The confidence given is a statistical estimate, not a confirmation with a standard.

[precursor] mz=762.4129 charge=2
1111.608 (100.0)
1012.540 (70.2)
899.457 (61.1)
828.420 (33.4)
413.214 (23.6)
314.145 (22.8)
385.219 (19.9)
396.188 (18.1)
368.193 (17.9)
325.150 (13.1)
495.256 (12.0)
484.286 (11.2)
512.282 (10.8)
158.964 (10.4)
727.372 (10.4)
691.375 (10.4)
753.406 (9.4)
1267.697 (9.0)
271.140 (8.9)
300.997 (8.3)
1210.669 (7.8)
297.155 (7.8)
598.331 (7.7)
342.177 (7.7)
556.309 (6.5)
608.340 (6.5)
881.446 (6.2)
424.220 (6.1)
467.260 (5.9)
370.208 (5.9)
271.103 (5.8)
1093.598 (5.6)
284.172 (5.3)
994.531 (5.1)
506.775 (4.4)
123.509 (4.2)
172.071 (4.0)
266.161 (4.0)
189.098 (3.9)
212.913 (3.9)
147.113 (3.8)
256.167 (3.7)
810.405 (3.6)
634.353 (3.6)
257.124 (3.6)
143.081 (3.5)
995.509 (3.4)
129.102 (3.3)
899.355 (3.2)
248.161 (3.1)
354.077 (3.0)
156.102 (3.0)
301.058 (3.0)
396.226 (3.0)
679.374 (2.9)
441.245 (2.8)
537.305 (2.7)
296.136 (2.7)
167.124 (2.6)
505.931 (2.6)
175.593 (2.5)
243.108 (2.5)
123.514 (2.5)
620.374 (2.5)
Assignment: AANGVVLATENK[+72.0211]HK
How sure: strong
Alternatives: none close
Modifications: lactylation on K12 | Formula: C65H110N20O22 | Mass error: +0.6 ppm | Matched intensity: 82% | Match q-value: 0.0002 | Order not fixed by the main ion series: none
What each peak is:
1111.608 (100.0) = y9
1012.540 (70.2) = y8
899.457 (61.1) = y7
828.420 (33.4) = y6
413.214 (23.6) = b5
314.145 (22.8) = b4
385.219 (19.9) = a5
396.188 (18.1) = b5-NH3
368.193 (17.9) = n/a
325.150 (13.1) = n/a
495.256 (12.0) = b6-NH3
484.286 (11.2) = y3
512.282 (10.8) = b6
158.964 (10.4) = n/a
727.372 (10.4) = y5
691.375 (10.4) = y12++
753.406 (9.4) = p-H2O++
1267.697 (9.0) = y11
271.140 (8.9) = internal-NGV
300.997 (8.3) = n/a
1210.669 (7.8) = y10
297.155 (7.8) = n/a
598.331 (7.7) = y4
342.177 (7.7) = internal-ANGV
556.309 (6.5) = y9++
608.340 (6.5) = b7-NH3
881.446 (6.2) = y7-H2O
424.220 (6.1) = n/a
467.260 (5.9) = y3-NH3
370.208 (5.9) = internal-NGVV
271.103 (5.8) = n/a
1093.598 (5.6) = y9-H2O
284.172 (5.3) = y2
994.531 (5.1) = y8-H2O
506.775 (4.4) = y8++
123.509 (4.2) = n/a
172.071 (4.0) = internal-NG
266.161 (4.0) = y2-H2O
189.098 (3.9) = n/a
212.913 (3.9) = n/a
147.113 (3.8) = y1
256.167 (3.7) = internal-GVV
810.405 (3.6) = y6-H2O
634.353 (3.6) = y11++
257.124 (3.6) = b3
143.081 (3.5) = b2
995.509 (3.4) = y8-NH3
129.102 (3.3) = y1-H2O
899.355 (3.2) = n/a
248.161 (3.1) = n/a
354.077 (3.0) = n/a
156.102 (3.0) = n/a
301.058 (3.0) = n/a
396.226 (3.0) = n/a
679.374 (2.9) = b8-NH3
441.245 (2.8) = n/a
537.305 (2.7) = n/a
296.136 (2.7) = b4-H2O
167.124 (2.6) = n/a
505.931 (2.6) = n/a
175.593 (2.5) = n/a
243.108 (2.5) = internal-ANG
123.514 (2.5) = n/a
620.374 (2.5) = n/a

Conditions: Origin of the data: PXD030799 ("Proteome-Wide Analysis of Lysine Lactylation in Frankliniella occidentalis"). Taxonomy: Frankliniella sp. BIOUG14947-G11. Sample details: material: whole insect; extract: anti-lactyllysine immunoaffinity enrichment. Proteins were subjected to digestion with trypsin. MS instrument: Q Exactive HF | fragmentation: HCD.